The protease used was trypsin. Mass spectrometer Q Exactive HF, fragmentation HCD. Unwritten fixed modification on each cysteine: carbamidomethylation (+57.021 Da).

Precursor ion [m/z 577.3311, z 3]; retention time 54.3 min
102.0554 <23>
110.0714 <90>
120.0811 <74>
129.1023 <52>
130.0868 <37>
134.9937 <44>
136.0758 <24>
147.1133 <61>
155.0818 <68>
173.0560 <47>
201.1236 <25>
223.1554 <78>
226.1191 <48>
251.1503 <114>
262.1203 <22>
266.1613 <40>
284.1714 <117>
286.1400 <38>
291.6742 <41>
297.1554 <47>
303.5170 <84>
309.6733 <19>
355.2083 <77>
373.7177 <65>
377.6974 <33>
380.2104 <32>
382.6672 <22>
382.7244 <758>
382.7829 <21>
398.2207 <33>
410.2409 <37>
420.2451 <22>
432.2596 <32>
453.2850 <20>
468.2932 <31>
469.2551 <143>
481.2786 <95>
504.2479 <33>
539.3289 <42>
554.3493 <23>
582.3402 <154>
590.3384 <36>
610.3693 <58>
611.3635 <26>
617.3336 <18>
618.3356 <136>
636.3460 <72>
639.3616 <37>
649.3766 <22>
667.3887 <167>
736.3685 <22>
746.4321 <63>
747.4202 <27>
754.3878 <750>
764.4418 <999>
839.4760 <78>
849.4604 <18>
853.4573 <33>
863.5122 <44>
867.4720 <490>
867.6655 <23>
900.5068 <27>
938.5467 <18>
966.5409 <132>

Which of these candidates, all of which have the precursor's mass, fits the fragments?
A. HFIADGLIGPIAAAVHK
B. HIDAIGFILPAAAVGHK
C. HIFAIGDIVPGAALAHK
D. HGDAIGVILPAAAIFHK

C fits best. Match counts for b and y ions: 9 for A, 10 for B, 21 for C and 2 for D.

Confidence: 99%
Peaks accounted for: 110.0714 imm. H; 120.0811 imm. F; 129.1023 y1-H2O; 130.0868 y1-NH3; 147.1133 y1; 155.0818 internal PG; 173.0560 internal GD; 223.1554 a2; 226.1191 internal PGA; 251.1503 b2; 266.1613 y2-H2O; 284.1714 y2; 286.1400 internal IGD; 291.6742 b5(2+); 297.1554 internal PGAA; 355.2083 y3; 377.6974 b7(2+); 380.2104 b3-H2O; 382.7244 y8(2+); 398.2207 b3; 410.2409 internal PGAAL; 432.2596 y9(2+); 468.2932 y4; 469.2551 b4; 481.2786 internal PGAALA; 539.3289 y5; 554.3493 a5; 582.3402 b5; 610.3693 y6; 611.3635 a6; 639.3616 b6; 667.3887 y7; 747.4202 y8-NH3; 754.3878 b7; 764.4418 y8; 839.4760 a8; 849.4604 b8-H2O; 863.5122 y9; 867.4720 b8; 938.5467 a9; 966.5409 b9